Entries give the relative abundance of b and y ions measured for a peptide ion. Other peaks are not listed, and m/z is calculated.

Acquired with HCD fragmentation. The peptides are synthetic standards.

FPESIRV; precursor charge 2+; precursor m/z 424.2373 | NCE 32
245.128 = 5 [b2+], 274.187 = 3 [y2+], 350.703 = 99 [y6++], 387.271 = 4 [y3+], 474.303 = 61 [y4+]
603.346 = 100 [y5+], 700.399 = 53 [y6+]

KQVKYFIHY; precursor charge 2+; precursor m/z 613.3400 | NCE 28
182.081 = 5 [y1+], 257.161 = 5 [b2+], 319.140 = 61 [y2+], 356.229 = 11 [b3+], 432.224 = 7 [y3+]
484.324 = 7 [b4+], 522.803 = 100 [b8++], 549.293 = 23 [y8++], 579.293 = 9 [y4+], 742.356 = 13 [y5+]
870.451 = 19 [y6+], 907.540 = 34 [b7+], 969.519 = 39 [y7+], 1097.578 = 16 [y8+]

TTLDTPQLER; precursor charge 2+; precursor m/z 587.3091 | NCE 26
203.103 = 62 [b2+], 304.162 = 5 [y2+], 316.187 = 3 [b3+], 321.682 = 5 [y5++], 372.206 = 8 [y6++]
417.246 = 5 [y3+], 431.214 = 18 [b4+], 486.261 = 19 [y8++], 532.261 = 15 [b5+], 536.785 = 6 [y9++]
545.304 = 4 [y4+], 642.357 = 100 [y5+], 743.405 = 53 [y6+], 858.432 = 96 [y7+], 971.516 = 97 [y8+]
1072.563 = 3 [y9+]